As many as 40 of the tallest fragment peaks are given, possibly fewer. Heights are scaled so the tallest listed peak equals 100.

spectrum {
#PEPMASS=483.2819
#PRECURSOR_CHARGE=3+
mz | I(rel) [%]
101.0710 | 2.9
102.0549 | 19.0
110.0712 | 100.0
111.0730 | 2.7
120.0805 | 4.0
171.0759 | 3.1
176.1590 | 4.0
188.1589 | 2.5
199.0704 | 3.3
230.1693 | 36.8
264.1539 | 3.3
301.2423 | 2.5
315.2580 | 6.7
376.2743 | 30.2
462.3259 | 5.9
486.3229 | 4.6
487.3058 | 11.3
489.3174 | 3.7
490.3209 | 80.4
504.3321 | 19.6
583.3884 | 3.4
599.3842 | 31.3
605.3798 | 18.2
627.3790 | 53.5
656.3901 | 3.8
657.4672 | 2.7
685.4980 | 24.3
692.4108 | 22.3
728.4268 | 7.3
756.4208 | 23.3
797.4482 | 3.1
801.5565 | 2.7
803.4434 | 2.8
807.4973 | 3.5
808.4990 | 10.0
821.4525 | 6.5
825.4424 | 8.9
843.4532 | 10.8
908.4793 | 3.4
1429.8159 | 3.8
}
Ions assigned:
- 376.27: y_1
- 504.33: y_2
- 605.38: y_3
- 692.41: y_4
- 821.45: y_5
- 490.32: b_2
- 627.38: b_3
- 756.42: b_4
- 843.45: b_5
- 486.32: y_2-H2O
- 487.31: y_2-NH3
- 803.44: y_5-H2O
- 825.44: b_5-H2O
- 315.26: a_1
- 462.33: a_2
- 599.38: a_3
- 728.43: a_4
- 101.07: immonium Q
- 102.05: immonium E
- 110.07: immonium H
- 120.08: immonium F
- 230.17: tag ion
- 111.07: immonium H isotope
Rank 1: (tmt)-IFHESTQK(tmt) (confident)
Modified residues: a TMT 6/10/11-plex tag on the N-terminus and a TMT 6/10/11-plex tag on K8 | Molecular formula: C60[13C]8H108N14[15N]2O18 | Calculated mass: 1446.8237 Da | Intensity explained: 86% | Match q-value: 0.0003 | Organism: Nematostella vectensis | Neutral mass: 1446.824 Da | Order taken from the database: I1-F2

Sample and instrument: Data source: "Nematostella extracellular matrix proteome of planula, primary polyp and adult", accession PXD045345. Species sampled: Nematostella vectensis. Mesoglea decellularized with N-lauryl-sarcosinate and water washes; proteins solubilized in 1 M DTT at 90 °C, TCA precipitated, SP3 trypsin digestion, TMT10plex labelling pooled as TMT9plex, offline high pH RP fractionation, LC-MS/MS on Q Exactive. Conditions of this sample: material: decellularized mesoglea (extracellular matrix). Proteolysis: trypsin. Instrument for these spectra: Q Exactive.